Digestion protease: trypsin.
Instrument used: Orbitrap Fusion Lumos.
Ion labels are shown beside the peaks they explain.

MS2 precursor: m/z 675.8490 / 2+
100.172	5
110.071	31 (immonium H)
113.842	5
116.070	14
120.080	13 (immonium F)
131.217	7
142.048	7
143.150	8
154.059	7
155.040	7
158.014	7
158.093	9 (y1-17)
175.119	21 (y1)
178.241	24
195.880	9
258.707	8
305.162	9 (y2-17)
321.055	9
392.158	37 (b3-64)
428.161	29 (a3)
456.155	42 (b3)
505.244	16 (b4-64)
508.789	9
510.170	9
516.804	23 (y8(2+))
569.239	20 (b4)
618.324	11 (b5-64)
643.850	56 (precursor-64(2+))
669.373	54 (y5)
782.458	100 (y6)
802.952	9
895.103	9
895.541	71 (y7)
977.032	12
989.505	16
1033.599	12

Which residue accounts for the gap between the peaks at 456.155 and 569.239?
Taking the difference yields 113.084, in agreement with leucine or isoleucine (L/I), residue mass 113.084.

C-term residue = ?
R, arginine.

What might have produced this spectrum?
{"(ac)-M(ox)EHLLSLFFR": 0.99}